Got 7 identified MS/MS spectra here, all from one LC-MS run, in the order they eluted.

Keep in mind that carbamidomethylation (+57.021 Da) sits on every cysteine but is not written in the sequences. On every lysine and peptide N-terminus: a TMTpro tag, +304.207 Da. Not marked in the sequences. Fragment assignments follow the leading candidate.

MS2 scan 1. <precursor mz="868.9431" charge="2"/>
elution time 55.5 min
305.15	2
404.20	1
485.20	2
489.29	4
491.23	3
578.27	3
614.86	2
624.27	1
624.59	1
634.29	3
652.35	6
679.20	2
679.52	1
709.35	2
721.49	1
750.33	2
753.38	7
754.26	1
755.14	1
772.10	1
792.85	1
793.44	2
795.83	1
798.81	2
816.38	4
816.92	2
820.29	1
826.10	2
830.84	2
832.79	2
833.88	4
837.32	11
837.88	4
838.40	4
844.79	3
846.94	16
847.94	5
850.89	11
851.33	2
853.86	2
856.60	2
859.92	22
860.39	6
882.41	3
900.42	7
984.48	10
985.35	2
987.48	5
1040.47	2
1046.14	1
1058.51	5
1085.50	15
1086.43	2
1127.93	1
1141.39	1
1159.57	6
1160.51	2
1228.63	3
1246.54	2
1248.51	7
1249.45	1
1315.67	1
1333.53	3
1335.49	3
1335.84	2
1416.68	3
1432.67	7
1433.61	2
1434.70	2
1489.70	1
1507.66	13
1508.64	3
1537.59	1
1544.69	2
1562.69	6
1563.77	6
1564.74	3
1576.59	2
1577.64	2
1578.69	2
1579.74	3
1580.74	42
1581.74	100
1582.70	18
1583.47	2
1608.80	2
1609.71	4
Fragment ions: 404.20 -> y_3 | 489.29 -> b_2 | 491.23 -> y_4 | 578.27 -> y_5 | 634.29 -> b_3-H2O | 652.35 -> b_3 | 750.33 -> y_7 | 753.38 -> b_4 | 754.26 -> b_4 isotope | 837.32 -> y_8 | 859.92 -> precursor-H2O 2+ | 882.41 -> b_5-H2O | 900.42 -> b_5 | 984.48 -> y_9 | 985.35 -> y_9 isotope | 987.48 -> b_6 | 1058.51 -> b_7 | 1085.50 -> y_10 | 1086.43 -> y_10 isotope | 1159.57 -> b_8 | 1160.51 -> b_8 isotope | 1228.63 -> b_9-H2O | 1246.54 -> b_9 | 1248.51 -> y_11 | 1249.45 -> y_11 isotope | 1333.53 -> b_10 | 1335.49 -> y_12 | 1416.68 -> b_11-H2O | 1434.70 -> b_11 | 1544.69 -> b_12-H2O | 1562.69 -> b_12 | 1563.77 -> b_12 isotope
Candidate: PSYTFSATSSTQR (high, 99%)
Modified residues: only the fixed ones
Error: +0.9 ppm
Share of listed intensity explained: 34%
Source protein: Outer membrane stress sensor protease DegS (KY5_2774, A0A291Q840)
Measured neutral mass: 1735.872 Da
Stretches of unproven order: none

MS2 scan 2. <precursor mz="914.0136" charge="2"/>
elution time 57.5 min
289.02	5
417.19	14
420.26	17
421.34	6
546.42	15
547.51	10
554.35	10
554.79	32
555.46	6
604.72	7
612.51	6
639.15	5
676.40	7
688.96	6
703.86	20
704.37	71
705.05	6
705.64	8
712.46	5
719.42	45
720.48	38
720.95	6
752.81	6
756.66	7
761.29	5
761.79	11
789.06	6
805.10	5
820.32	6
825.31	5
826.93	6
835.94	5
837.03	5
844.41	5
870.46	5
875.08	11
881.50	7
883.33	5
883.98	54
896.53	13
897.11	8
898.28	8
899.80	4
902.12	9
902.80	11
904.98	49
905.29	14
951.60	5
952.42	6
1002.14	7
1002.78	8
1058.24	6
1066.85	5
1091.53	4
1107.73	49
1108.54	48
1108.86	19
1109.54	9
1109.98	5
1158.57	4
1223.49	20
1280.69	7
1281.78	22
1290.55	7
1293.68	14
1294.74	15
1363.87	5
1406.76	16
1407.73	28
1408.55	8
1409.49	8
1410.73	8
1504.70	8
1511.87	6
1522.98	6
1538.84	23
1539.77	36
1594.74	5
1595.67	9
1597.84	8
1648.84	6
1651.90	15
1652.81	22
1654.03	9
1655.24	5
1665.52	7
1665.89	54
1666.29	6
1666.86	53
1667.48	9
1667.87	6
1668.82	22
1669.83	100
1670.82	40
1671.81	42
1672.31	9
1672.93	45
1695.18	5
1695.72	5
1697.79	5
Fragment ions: 417.19 -> y_3 | 420.26 -> b_1 | 421.34 -> b_1 isotope | 546.42 -> y_4 | 554.79 -> y_6 2+ | 704.37 -> y_9 2+ | 705.64 -> b_7 2+ | 719.42 -> b_4 | 904.98 -> precursor-H2O 2+ | 905.29 -> precursor-NH3 2+ | 1107.73 -> y_6 | 1280.69 -> b_6 | 1293.68 -> y_8 | 1406.76 -> y_9 | 1538.84 -> b_8 | 1651.90 -> b_9
Candidate: DLADKEEELR as its M+1 isotope (high, 99%)
Modified residues: only the fixed ones
Share of listed intensity explained: 26%
Source protein: Chaperone protein ClpB (clpB, A0A291QCB4)
Measured neutral mass: 1826.013 Da (M+1 peak)
Stretches of unproven order: A3-D4, K5-E6

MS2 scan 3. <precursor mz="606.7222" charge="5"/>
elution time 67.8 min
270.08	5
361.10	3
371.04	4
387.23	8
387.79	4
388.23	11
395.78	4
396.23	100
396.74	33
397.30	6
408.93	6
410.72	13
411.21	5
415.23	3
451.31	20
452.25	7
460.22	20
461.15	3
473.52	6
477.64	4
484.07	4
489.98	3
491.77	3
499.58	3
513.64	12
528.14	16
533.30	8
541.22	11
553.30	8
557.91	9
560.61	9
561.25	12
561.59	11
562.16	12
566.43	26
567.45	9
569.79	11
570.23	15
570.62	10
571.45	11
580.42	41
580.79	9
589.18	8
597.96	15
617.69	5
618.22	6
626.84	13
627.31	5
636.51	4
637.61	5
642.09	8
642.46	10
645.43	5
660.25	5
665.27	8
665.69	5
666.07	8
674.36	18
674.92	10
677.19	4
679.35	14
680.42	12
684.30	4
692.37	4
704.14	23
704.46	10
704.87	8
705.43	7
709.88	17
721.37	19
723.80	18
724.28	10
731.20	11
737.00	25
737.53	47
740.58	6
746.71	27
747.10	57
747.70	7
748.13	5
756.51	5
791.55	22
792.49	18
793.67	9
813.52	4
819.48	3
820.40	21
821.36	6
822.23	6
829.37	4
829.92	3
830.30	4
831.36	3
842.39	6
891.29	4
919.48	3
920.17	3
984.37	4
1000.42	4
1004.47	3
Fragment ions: 396.23 -> y_5 2+ | 451.31 -> y_1 | 452.25 -> y_1 isotope | 561.59 -> y_10 3+ | 674.36 -> b_10 2+ | 721.37 -> b_4 | 723.80 -> b_11 2+ | 737.53 -> y_15 3+ | 791.55 -> y_5 | 820.40 -> b_5 | 821.36 -> b_5 isotope | 919.48 -> b_6
Candidate: EDDGVVDAEIVDDEKPGDAK as its M+1 isotope (high, 99%)
Modified residues: only the fixed ones
Share of listed intensity explained: 26%
Source protein: Chaperone protein DnaK (dnaK, A0A291QBS4)
Measured neutral mass: 3028.575 Da (M+1 peak)
Stretches of unproven order: E1-G4, D7-I10, D12-K15, P16-A19

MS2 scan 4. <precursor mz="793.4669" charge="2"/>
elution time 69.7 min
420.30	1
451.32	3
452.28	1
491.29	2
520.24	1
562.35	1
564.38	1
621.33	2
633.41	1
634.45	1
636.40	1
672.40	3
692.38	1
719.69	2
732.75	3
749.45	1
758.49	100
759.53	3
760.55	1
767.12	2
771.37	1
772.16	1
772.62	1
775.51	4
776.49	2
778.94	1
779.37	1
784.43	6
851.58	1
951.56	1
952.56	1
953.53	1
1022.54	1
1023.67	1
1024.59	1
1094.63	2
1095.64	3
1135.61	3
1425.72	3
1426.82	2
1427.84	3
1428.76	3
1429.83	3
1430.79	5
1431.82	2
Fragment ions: 451.32 -> y_1 | 452.28 -> y_1 isotope
Candidate: WAATSEALK as its M+1 isotope (fairly high, 85%)
Modified residues: only the fixed ones
Share of listed intensity explained: 2%
Source protein: Polynucleotide kinase PNKP phosphatase domain-containing protein (KY5_7462, A0A291QKX8)
Measured neutral mass: 1584.919 Da (M+1 peak)
Stretches of unproven order: W1-L8

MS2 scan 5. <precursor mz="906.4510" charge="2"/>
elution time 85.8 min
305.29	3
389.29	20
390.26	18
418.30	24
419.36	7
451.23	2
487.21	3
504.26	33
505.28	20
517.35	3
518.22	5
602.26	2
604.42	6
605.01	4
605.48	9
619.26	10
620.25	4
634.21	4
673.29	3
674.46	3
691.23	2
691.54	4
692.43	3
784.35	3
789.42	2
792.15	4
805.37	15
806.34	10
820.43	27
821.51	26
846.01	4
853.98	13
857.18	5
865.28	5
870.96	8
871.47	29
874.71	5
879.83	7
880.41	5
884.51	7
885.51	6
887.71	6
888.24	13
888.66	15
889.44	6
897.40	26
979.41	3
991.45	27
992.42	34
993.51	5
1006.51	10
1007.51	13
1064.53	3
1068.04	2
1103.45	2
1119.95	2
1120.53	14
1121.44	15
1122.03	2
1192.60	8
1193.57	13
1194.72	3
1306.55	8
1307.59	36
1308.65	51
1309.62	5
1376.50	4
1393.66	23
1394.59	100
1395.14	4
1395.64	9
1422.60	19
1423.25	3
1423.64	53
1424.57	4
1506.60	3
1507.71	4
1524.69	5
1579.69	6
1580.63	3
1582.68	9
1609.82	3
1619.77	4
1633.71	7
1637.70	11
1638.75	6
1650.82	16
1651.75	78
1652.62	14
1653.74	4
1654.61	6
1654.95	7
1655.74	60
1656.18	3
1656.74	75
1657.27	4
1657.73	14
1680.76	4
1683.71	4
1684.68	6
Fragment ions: 389.29 -> y_3 | 418.30 -> b_1 | 419.36 -> b_1 isotope | 504.26 -> y_4 | 505.28 -> b_2 | 602.26 -> y_5-NH3 | 619.26 -> y_5 | 620.25 -> y_5 isotope | 673.29 -> b_3-H2O | 691.54 -> b_3 | 805.37 -> y_7 | 806.34 -> y_7 isotope | 820.43 -> b_4 | 991.45 -> y_8 | 1006.51 -> b_5 | 1103.45 -> y_9-NH3 | 1120.53 -> y_9 | 1192.60 -> b_7 | 1306.55 -> y_10 | 1307.59 -> b_8 | 1376.50 -> y_11-NH3 | 1393.66 -> y_11 | 1422.60 -> b_9
Candidate: ISWEWGEDDTLR as its M+1 isotope (high, 99%)
Modified residues: only the fixed ones
Share of listed intensity explained: 26%
Source protein: SyrP-like protein (KY5_0490c, A0A291Q1X4)
Measured neutral mass: 1810.887 Da (M+1 peak)
Stretches of unproven order: G6-E7, T10-R12

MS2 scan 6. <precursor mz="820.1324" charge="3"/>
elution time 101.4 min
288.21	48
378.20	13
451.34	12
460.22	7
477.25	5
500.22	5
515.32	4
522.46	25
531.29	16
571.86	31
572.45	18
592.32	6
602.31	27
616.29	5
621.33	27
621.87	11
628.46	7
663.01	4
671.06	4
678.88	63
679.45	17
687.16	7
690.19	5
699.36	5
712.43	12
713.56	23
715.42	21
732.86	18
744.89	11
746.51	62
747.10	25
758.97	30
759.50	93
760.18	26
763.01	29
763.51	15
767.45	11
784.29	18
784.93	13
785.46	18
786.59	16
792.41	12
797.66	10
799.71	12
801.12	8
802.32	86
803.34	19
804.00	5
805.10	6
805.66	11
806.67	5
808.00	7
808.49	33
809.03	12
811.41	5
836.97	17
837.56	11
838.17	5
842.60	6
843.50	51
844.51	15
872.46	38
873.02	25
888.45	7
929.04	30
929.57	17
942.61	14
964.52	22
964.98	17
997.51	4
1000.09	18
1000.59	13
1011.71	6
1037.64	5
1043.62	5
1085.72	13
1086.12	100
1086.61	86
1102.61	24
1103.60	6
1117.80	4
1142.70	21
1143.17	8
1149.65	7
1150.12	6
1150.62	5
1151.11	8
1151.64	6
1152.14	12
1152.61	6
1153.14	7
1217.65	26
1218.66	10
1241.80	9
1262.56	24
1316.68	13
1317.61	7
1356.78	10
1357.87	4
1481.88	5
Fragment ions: 288.21 -> y_2 | 460.22 -> y_4 | 522.46 -> b_7 2+ | 531.29 -> y_5 | 571.86 -> b_8 2+ | 602.31 -> y_6 | 621.33 -> b_9 2+ | 678.88 -> b_10 2+ | 699.36 -> y_14-H2O 2+ | 715.42 -> y_7 | 758.97 -> b_11 2+ | 785.46 -> y_16-H2O 2+ | 799.71 -> b_12-H2O 2+ | 808.49 -> b_12 2+ | 836.97 -> b_13 2+ | 843.50 -> y_9 | 844.51 -> y_9 isotope | 872.46 -> b_14 2+ | 929.04 -> b_15 2+ | 942.61 -> y_10 | 964.52 -> b_16 2+ | 1043.62 -> b_7 | 1086.12 -> b_19 2+ | 1102.61 -> y_11 | 1103.60 -> y_11 isotope | 1142.70 -> b_8 or b_20 2+ | 1217.65 -> y_12 | 1218.66 -> y_12 isotope | 1241.80 -> b_9 | 1316.68 -> y_13 | 1317.61 -> y_13 isotope | 1356.78 -> b_10 | 1357.87 -> b_10 isotope
Candidate: RPISITAVVDCVGALAAGN[Deamidated]LR (high, 99%)
Modified residues: deamidation on N19
Error: +2.3 ppm
Share of listed intensity explained: 44%
Source protein: Uncharacterized protein (KY5_6404c, A0A291QIL1)
Measured neutral mass: 2457.375 Da
Stretches of unproven order: R1-A7, G18-N19, L20-R21

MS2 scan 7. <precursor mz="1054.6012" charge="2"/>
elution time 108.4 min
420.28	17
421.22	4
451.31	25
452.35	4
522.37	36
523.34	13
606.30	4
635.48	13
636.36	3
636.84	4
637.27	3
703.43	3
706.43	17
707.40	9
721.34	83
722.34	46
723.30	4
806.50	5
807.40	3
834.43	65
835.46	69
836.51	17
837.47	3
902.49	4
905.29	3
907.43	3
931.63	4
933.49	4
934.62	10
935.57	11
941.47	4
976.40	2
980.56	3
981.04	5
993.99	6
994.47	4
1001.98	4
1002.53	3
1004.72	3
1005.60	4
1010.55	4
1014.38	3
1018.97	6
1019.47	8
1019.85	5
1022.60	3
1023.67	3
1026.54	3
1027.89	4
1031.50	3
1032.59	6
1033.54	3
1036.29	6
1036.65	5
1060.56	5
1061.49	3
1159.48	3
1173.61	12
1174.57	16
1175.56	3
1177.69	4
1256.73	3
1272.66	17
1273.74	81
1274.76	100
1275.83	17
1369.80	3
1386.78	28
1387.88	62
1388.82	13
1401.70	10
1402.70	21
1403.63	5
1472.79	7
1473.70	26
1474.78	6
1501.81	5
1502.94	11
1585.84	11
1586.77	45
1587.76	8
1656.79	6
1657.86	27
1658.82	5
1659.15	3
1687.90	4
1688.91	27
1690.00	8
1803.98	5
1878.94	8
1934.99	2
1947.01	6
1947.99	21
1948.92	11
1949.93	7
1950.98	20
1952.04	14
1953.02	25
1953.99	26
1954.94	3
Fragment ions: 420.28 -> b_1 | 421.22 -> b_1 isotope | 451.31 -> y_1 | 452.35 -> y_1 isotope | 522.37 -> y_2 | 523.34 -> y_2 isotope | 606.30 -> b_2 | 635.48 -> y_3 | 636.36 -> y_3 isotope | 703.43 -> b_3-H2O | 706.43 -> y_4 | 707.40 -> y_4 isotope | 721.34 -> b_3 | 722.34 -> b_3 isotope | 806.50 -> a_4 | 834.43 -> b_4 | 835.46 -> y_5 | 836.51 -> y_5 isotope | 934.62 -> y_6 | 1032.59 -> a_6 | 1060.56 -> b_6 | 1061.49 -> b_6 isotope | 1173.61 -> b_7 | 1256.73 -> y_9-NH3 | 1272.66 -> b_8 | 1273.74 -> y_9 | 1369.80 -> y_10-NH3 | 1386.78 -> y_10 | 1401.70 -> b_9 | 1472.79 -> b_10 | 1501.81 -> y_11 | 1585.84 -> b_11 | 1656.79 -> b_12 | 1687.90 -> y_12
Candidate: DWDLPELVEAIAK as its M+1 isotope (high, 99%)
Modified residues: only the fixed ones
Share of listed intensity explained: 48%
Source protein: Leucine-binding protein domain-containing protein (KY5_6467c, A0A291QJ66)
Measured neutral mass: 2107.188 Da (M+1 peak)
Stretches of unproven order: P5-E6

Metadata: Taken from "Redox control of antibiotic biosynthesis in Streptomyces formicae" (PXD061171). The origin of the sample is Streptomyces formicae. The sample: material: whole-cell biomass; medium: SFM agar; time: 5 days growth. The digesting enzyme was trypsin. Fragmentation by CID; spectra measured on Orbitrap Eclipse. Expect fragment mass errors of up to 0.5 m/z.